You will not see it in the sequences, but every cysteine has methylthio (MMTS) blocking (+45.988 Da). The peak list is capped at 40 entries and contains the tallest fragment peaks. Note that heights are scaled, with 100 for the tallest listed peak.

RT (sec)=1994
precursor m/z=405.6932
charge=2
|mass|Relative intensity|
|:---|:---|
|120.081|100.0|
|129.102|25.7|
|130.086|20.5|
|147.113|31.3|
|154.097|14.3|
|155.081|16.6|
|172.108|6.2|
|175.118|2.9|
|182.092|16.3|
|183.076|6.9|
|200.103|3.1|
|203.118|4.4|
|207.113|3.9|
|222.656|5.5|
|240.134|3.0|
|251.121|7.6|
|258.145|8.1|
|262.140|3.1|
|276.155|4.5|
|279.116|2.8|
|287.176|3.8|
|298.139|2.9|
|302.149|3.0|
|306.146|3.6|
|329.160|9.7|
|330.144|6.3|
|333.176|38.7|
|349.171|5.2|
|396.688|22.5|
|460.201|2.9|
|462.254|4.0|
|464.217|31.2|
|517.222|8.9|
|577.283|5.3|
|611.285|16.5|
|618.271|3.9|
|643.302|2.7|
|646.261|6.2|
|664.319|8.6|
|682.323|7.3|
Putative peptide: QAFMGEK - 99%
Modified residues: none | Chemical formula: C35H55N9O11S | Theoretical neutral mass: 809.3742 Da | Bonds covered: 6 of 6 | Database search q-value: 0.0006 | Termini: one end was not made by the enzyme | Order taken from the database: none
Peaks accounted for:
immonium F: 120.081
y3: 333.176
y1: 147.113
y4: 464.217
y1-H2O: 129.102
prec-H2O^2: 396.688
y1-NH3: 130.086
y5: 611.285
b2-H2O: 182.092
b3-H2O: 329.160
b5-H2O: 517.222
y2-H2O: 258.145
internal FM-CO: 251.121
y6: 682.323
b2-NH3: 183.076
b3-NH3: 330.144
b6-H2O: 646.261
a2: 172.108
y2: 276.155
y5^2: 306.146
b2: 200.103
b4-H2O: 460.201
internal FM: 279.116

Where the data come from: Material from Marchantia polymorpha was analysed. Proteolysis: trypsin. Fragmentation was carried out by HCD, with Orbitrap Exploris 480 as the instrument.